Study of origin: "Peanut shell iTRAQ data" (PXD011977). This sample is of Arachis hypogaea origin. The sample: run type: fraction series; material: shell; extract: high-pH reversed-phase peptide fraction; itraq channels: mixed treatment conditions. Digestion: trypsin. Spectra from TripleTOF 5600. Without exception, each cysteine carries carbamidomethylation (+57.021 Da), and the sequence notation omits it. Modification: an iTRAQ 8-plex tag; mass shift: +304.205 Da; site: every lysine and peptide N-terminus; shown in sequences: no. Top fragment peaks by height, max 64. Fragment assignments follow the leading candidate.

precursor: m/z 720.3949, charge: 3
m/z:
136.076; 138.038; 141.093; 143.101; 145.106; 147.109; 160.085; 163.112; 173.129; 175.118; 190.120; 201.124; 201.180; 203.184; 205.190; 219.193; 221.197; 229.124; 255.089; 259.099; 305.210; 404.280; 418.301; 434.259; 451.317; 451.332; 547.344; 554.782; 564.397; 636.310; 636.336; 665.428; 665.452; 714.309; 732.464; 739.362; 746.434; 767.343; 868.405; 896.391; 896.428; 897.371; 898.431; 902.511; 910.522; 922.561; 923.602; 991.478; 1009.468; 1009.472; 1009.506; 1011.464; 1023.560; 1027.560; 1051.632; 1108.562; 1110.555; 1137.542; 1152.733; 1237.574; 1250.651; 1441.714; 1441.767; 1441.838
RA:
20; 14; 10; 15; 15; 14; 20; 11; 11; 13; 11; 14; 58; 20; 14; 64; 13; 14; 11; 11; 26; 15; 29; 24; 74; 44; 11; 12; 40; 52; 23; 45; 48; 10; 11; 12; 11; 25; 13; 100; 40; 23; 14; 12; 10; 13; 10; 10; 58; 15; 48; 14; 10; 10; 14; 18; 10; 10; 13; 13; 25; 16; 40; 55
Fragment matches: 451.317: y1 +K, 564.397: y2 +L, 665.452: y3 +T, 1051.632: y7, 434.259: b1 +E, 636.310: b3 +SD, 767.343: b4 +M, 896.391: b5 +E, 1009.472: b6 +I, 1108.562: b7 +V, 1237.574: b8 +E, 991.478: b6-H2O, 305.210: tag ion
Top candidate: ESDMEIVEGSITLK (0.99)
Formula: C79[13C]14H159N21[15N]2O32S | Calculated mass: 2158.1653 Da | Precursor mass error: -1.1 ppm | Cleavages seen: 10 of 13 | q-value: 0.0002 | Neutral mass: 2158.163 Da | Order not shown by the fragments: S2-D3, G9-I11